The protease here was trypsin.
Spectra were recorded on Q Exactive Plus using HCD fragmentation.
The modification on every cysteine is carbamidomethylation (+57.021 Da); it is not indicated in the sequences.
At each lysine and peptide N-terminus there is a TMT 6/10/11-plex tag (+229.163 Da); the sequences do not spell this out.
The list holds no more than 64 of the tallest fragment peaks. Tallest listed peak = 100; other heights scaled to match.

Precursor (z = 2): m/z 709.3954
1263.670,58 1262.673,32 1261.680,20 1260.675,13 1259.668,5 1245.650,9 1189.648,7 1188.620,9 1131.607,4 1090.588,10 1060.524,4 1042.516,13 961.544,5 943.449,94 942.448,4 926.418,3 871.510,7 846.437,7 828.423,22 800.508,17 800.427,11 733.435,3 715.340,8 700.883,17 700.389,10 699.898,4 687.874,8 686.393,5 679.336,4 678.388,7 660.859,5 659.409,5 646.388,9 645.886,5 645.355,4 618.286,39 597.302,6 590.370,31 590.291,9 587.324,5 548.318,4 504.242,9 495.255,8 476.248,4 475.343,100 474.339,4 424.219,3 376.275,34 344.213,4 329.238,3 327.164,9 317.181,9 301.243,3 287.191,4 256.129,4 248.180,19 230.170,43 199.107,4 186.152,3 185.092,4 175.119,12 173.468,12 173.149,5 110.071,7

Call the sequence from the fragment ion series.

At charge 2+, a precursor m/z of 709.3954 gives a neutral mass of 1416.776 Da.

y ladder as read from the C-terminus, with water plus a proton (19.018) as the base:
y1 376.275: +357.257 = K(+229.16)
y2 475.343: +99.068 = V
y3 590.370: +115.027 = a gap consistent with D
y5 800.508: +210.138 = perhaps L/I + P (order unknown)
y? 1131.607: +331.099 = an unread stretch
From: last y ion; to: whole peptide (MH+); difference: 286.18 = G with the terminal +229.16

With a proton (1.007) as the starting point, the b ladder from the N-terminus reads:
b1 287.191: +286.184 = G with the terminal +229.16
b2 344.213: +57.022 = G
b3 504.242: +160.029 = C(+57.02)
b4 618.286: +114.044 = N
b5 715.340: +97.054 = P
b6 828.423: +113.083 = L/I
b7 943.449: +115.026 = a gap consistent with D
b8 1042.516: +99.067 = V
The last b ion falls 357.26 short of MH+ minus water, which corresponds to K(+229.16)

Reading, N- to C-terminus: GGCNPL[gap 115.026]VK (unresolved stretches are given as masses). Each L may be isoleucine.

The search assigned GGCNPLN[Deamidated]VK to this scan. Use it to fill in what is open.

115.026: N[Deamidated], 115.027 by calculation
The peptide's calculated mass is 1416.780 Da.

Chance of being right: 0.99
Peak identities: y1 +K at 376.275, y2 +V at 475.343, y3 +N[Deamidated] at 590.370, y5 +PL at 800.508, y8 +GCN at 1131.607, b1 +G at 287.191, b2 +G at 344.213, b3 +C at 504.242, b4 +N at 618.286, b5 +P at 715.340, b6 +L at 828.423, b7 +N[Deamidated] at 943.449, b8 +V at 1042.516, b7-NH3 at 926.418, a3 at 476.248, a4 at 590.291, a6 at 800.427, p-H2O^2+ at 700.389, p-NH3^2+ at 700.883, whole tag at 230.170